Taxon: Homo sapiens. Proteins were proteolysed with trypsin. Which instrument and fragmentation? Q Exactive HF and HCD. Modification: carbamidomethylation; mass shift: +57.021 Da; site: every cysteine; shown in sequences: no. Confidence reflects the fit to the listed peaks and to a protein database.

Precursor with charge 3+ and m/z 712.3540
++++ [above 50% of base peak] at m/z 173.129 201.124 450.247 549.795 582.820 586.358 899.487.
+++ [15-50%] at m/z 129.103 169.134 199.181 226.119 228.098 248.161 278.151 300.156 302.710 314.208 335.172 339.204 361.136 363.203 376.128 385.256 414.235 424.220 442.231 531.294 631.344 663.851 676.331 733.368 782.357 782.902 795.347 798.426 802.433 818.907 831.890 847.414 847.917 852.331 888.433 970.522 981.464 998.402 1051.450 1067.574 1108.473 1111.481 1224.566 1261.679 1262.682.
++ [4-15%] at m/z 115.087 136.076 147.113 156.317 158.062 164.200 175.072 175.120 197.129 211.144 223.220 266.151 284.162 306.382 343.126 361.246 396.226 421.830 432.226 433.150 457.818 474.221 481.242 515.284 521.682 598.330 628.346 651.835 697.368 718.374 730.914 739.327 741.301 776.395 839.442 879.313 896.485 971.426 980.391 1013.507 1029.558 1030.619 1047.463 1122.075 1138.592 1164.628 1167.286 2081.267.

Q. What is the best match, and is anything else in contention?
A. {"GTSPVGPPT(+79.97)PPPAPTDPQLTK": 0.99}

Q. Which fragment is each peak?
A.
mz,ion
129.10,y1-H2O
147.11,y1
228.10,b3-H2O
248.16,y2
266.15,internal-PPA
284.16,internal-SPV
339.20,internal-PQL
361.25,y3
363.20,internal-PPPA
376.13,internal-PPT(+79.97)
414.24,a5
424.22,b5-H2O
433.15,internal-GPPT(+79.97)
442.23,b5
450.25,y8^2+
481.24,b6-H2O
582.82,y11^2+
586.36,y5
631.34,y12^2+
776.40,b9-H3PO4
798.43,y16-H3PO4^2+
802.43,y7
818.91,y15^2+
847.41,y16^2+
847.92,y16^2+ isotope
888.43,y17-NH3^2+
896.49,y18-H3PO4^2+
899.49,y8
970.52,y9
971.43,b10
1067.57,y10
1138.59,b13-H3PO4
1164.63,y11
1261.68,y12
1262.68,y12 isotope

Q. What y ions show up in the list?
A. y1, y2, y3, y5, y7, y8, y9, y10, y11, y12, y15 and y16.

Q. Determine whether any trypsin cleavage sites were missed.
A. Missed sites: 0.

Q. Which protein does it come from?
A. Centrosomal protein of 170 kDa protein B (CEP170B, Q9Y4F5), residues 534 to 554.